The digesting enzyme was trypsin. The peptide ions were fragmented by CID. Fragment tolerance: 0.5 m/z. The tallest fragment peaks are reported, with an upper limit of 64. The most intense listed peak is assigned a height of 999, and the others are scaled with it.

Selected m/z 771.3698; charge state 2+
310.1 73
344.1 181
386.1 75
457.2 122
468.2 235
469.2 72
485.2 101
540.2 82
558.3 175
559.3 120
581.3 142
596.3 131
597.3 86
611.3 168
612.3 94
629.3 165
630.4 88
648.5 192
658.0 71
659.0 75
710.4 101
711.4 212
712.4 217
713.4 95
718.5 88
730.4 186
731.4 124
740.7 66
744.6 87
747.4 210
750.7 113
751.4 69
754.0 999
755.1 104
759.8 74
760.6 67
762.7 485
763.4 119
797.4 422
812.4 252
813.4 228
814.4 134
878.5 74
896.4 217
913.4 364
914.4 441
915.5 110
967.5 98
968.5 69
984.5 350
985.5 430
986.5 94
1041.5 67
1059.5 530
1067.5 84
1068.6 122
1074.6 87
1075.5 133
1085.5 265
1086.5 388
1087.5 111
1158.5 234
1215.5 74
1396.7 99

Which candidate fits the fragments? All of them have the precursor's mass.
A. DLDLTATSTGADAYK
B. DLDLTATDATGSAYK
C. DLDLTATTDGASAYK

C, which is DLDLTATTDGASAYK.

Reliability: 0.99
Ion assignments:
ion	m/z
y2	310.1
b3	344.1
b4	457.2
y4	468.2
y4 isotope	469.2
b5-H2O	540.2
b5	558.3
y6	596.3
b6-H2O	611.3
b6	629.3
b6 isotope	630.4
y7	711.4
b7-H2O	712.4
b7-H2O isotope	713.4
b7	730.4
precursor-H2O++	762.7
y8	812.4
y9-NH3	896.4
y9	913.4
y10	984.5
b10-H2O	985.5
b10-H2O isotope	986.5
y11-H2O	1067.5
b11	1074.6
y11	1085.5
b13-NH3	1215.5